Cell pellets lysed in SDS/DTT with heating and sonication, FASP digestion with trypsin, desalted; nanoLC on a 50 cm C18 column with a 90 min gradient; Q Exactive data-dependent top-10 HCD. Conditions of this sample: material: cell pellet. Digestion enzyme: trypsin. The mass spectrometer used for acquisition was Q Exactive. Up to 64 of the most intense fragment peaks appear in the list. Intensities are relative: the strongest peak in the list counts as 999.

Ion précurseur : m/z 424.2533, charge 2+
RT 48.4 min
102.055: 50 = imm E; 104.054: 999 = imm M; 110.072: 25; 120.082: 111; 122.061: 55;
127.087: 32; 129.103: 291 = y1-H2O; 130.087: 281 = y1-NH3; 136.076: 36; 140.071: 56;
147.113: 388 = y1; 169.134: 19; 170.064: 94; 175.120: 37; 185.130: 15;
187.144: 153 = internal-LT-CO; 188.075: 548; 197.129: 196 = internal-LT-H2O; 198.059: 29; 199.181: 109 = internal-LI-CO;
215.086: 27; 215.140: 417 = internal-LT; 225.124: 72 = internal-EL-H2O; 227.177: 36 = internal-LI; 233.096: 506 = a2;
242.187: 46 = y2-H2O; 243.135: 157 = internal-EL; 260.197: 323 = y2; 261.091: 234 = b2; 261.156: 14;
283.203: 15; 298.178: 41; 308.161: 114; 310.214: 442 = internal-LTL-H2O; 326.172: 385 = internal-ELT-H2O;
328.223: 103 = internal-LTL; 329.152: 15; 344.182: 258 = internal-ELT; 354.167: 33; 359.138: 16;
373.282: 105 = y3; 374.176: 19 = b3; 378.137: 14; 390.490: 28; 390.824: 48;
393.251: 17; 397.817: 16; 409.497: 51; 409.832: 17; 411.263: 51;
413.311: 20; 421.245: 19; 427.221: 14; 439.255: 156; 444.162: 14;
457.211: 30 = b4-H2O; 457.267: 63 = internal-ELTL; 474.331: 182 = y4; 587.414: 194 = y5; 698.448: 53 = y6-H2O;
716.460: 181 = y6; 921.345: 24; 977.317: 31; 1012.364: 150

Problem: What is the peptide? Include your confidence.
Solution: MELTLIK
Confidence: 99%

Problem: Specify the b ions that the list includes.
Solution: b2 and b3.

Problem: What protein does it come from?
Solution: Alpha-mannosidase (FUT82_03790, A0AAE6ISU0, Treponema phagedenis), residues 892 to 898 (not unique: other genes encoding it, 1).

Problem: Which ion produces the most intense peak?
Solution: The signal at m/z 104.054 is annotated imm M: the immonium ion of methionine.